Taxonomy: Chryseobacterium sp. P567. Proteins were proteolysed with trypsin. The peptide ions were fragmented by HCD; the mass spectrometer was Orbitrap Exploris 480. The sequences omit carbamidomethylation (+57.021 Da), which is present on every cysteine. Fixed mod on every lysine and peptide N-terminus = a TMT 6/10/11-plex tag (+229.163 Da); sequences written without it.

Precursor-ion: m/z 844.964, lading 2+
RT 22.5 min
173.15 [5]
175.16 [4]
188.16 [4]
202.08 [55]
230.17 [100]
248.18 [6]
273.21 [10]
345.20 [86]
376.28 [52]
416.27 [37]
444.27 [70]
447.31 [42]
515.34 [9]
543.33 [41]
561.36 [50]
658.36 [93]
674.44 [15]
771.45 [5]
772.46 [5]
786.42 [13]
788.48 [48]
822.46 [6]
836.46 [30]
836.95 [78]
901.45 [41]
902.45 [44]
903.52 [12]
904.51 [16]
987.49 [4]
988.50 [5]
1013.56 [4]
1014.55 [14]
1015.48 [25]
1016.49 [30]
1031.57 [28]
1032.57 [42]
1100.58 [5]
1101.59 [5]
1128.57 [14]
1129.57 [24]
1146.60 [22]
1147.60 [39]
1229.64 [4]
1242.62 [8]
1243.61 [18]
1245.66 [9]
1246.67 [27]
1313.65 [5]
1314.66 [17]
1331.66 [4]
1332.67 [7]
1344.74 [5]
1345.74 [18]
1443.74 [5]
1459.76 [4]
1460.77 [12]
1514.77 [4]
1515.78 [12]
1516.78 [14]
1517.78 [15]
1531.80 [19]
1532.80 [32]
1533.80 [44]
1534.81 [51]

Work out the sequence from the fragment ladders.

Precursor m/z 844.964, charge 2+, neutral mass 1687.913 Da.

y-ion series, C-terminus onward, starting at 19.018 (water plus a proton):
y1 376.28: +357.26 = K(+229.16)
y2 447.31: +71.03 = A
y3 561.36: +114.05 = N
y4 674.44: +113.08 = L/I
y5 788.48: +114.04 = N
y6 903.52: +115.04 = D
y7 1031.57: +128.05 = Q
y8 1146.60: +115.03 = D
y9 1245.66: +99.06 = V
y10 1344.74: +99.08 = V
Subtracting the last y ion from MH+: 344.18 = D with the terminal +229.16

b ladder, starting at 1.007 for a proton, read from the N-terminus:
b1 345.20: +344.19 = D with the terminal +229.16
b2 444.27: +99.07 = V
b3 543.33: +99.06 = V
b4 658.36: +115.03 = D
b5 786.42: +128.06 = Q
b6 901.45: +115.03 = D
b7 1015.48: +114.03 = N
b8 1128.57: +113.09 = L/I
b9 1242.62: +114.05 = N
b10 1313.65: +71.03 = A
Delta (MH+ - H2O - last b): 357.26 = K(+229.16)

The matching peptide is DVVDQDNINAK; 1687.915 Da is its calculated mass. Telling L from I takes more than these masses.

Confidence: 99%
Fragment matches: y1 (376.28), y2 (447.31), y3 (561.36), y4 (674.44), y5 (788.48), y6 (903.52), y7 (1031.57), y8 (1146.60), y9 (1245.66), y10 (1344.74), b1 (345.20), b2 (444.27), b3 (543.33), b4 (658.36), b5 (786.42), b6 (901.45), b7 (1015.48), b8 (1128.57), b9 (1242.62), b10 (1313.65), y5-NH3 (771.45), y7-H2O (1013.56), y7-NH3 (1014.55), y8-NH3 (1129.57), a2 (416.27), a3 (515.34), a7 (987.49), a8 (1100.58), parent-NH3²⁺ (836.46), cleaved tag (230.17), b6 13C (902.45), b7 13C (1016.49), a8 13C (1101.59)